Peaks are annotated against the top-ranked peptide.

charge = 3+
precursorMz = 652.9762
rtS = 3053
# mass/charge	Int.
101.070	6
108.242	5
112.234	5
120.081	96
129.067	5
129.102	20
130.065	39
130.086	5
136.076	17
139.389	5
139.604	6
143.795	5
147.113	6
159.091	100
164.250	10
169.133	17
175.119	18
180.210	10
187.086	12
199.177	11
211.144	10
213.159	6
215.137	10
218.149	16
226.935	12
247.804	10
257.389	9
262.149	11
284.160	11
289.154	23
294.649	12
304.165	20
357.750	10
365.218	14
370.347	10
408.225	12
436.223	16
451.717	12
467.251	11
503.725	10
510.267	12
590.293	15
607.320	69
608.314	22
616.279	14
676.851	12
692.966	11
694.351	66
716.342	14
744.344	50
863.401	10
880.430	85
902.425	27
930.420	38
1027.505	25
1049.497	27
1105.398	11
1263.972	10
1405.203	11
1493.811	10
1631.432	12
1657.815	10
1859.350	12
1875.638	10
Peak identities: immonium W at 159.09, immonium F at 120.08, y7+ at 880.43, y5+ at 607.32, y6+ at 694.35, b6+ at 744.34, b7+ at 930.42, a7+ at 902.43, y8+ at 1027.51, y5++ at 304.17, y1+ at 175.12, y5-NH3+ at 590.29, b5+ at 616.28, a6+ at 716.34, y4+ at 510.27, y7-NH3+ at 863.40, immonium Q at 101.07
Suggested sequence: TRDGWQWFWSPSTFR
How sure: 0.99
Not ruled out: nothing close
Modified residues: none
Elemental formula: C93H121N25O23
Order taken from the database: T1-W5, S12-F14

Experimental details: The experiment used HCD for fragmentation. These are synthetic peptides, not a digest.